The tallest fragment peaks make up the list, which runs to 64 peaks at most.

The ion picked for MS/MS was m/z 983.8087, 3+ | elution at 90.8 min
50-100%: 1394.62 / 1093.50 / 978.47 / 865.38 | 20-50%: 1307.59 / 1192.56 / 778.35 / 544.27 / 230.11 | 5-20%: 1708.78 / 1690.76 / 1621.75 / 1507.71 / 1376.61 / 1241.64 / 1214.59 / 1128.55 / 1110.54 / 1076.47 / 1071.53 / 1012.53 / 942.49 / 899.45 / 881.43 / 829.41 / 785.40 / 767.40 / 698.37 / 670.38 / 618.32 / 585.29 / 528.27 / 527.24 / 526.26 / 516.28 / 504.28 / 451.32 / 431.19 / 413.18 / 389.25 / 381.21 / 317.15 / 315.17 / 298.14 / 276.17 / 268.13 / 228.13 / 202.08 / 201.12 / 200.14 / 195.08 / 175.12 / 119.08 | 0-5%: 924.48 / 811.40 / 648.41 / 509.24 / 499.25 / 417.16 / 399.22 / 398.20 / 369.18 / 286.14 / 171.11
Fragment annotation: y1 +R = 175.12, y2 +T = 276.17, y3 +L = 389.25, y4 +D = 504.28, y5 +N = 618.32, y6 +C(cam) = 778.35, y7 +S = 865.38, y8 +L = 978.47, y9 +D = 1093.50, y10 +V = 1192.56, y11 +D = 1307.59, y12 +S = 1394.62, y13 +L = 1507.71, y14 +N = 1621.75, y15 +S = 1708.78, b2 +TQ = 230.11, b3 +S = 317.15, b4 +N = 431.19, b5 +L = 544.27, b8 +PTS = 829.41, b9 +L = 942.49, b10 +E = 1071.53, b11 +G = 1128.55, b12 +L = 1241.64, y9-17 = 1076.47, y12-18 = 1376.61, y15-18 = 1690.76, b4-18 = 413.18, b5-18 = 526.26, b5-17 = 527.24, b8-18 = 811.40, b9-18 = 924.48, b11-18 = 1110.54, a5 = 516.28, internal GL = 171.11, internal NL-28 = 200.14, internal SL = 201.12, internal SN = 202.08, internal NL = 228.13, internal PTS-18 = 268.13, internal PTS = 286.14, internal SNL = 315.17, internal LPTS = 399.22, internal SDVD = 417.16, internal PTSLE = 528.27, internal PTSLEG = 585.29
Best match: TQSNLPTSLEGLSNLSDVDLSC(cam)NDLTR (confidence 99%)
Mods: carbamidomethylation on C22
Elemental formula: C120H201N35O49S
Theoretical neutral mass: 2948.4033 Da
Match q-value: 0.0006
Protein match: Protein flightless-1 homolog (Flii, Q5RKI5)
Taxon: Rattus norvegicus
Order not shown by the fragments: T1-Q2, P6-S8

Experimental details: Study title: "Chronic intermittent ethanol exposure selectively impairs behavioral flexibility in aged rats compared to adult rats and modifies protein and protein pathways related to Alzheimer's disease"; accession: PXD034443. Sample organism: Rattus norvegicus. Recorded for this sample: material: hippocampus; time: young adult (8 weeks old at start); tmt mix: ethanol gavage and water gavage rats; fraction: 13. Proteins were proteolysed with trypsin. The mass spectrometer used for acquisition was Q Exactive HF.